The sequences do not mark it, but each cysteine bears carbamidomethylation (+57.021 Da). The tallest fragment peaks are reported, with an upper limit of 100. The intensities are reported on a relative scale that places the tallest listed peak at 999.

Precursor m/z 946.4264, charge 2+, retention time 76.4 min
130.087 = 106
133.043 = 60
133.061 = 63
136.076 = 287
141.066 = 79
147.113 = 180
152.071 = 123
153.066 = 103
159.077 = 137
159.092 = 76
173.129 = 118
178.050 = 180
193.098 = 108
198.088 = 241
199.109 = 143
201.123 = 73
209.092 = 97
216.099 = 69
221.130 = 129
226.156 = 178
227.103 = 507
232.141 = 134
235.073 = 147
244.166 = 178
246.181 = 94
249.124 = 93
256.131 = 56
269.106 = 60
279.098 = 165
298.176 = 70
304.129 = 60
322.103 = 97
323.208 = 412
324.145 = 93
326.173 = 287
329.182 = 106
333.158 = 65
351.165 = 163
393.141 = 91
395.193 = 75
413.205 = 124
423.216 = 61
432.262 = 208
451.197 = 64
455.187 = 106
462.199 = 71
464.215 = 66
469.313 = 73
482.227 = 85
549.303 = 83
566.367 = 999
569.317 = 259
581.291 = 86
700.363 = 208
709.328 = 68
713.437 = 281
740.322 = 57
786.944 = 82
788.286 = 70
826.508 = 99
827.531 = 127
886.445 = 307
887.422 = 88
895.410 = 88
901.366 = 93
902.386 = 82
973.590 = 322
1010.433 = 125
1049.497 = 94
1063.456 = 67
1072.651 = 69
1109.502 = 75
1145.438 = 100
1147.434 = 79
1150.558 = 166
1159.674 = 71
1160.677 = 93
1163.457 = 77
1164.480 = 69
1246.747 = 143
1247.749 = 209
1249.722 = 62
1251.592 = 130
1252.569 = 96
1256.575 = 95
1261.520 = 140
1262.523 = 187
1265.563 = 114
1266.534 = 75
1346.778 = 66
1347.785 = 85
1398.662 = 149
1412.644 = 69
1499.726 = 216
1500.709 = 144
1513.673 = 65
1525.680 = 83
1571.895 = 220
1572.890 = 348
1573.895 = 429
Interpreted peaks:
| m/z | ion |
|---|---|
| 886.445 | y6 |
| 136.076 | imm Y |
| 569.317 | y4 |
| 198.088 | b3-H2O |
| 432.262 | y3 |
| 700.363 | y5 |
| 147.113 | y1 |
| 159.077 | b2 |
| 1265.563 | y9 |
| 130.087 | y1-NH3 |
| 246.181 | y2 |
| 1049.497 | y7 |
| 902.386 | y14-NH3(2+) |
| 141.066 | b2-H2O |
| 159.092 | imm W |
| 462.199 | b5-H2O |
| 1412.644 | y10 |
| 216.099 | b3 |
| 1513.673 | y11 |
Call: ASGYTFTDYWMHWVK
Est. probability: 98%
Next best: none
Modifications: none
Monoisotopic mass: 1890.8399 Da
Error: -0.9 ppm
Matched intensity: 20%
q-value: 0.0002
Protein: Anti-CD30 moab Ki-4 scFv (A2IXM7)
Protein positions: 24-38
Species: Mus musculus
Order not fixed by the main ion series: A1-S2, T7-D8

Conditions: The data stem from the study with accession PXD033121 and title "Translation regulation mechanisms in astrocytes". Sample source (organism): Mus musculus. Protease for the digest: trypsin. These are HCD spectra acquired on Q Exactive HF.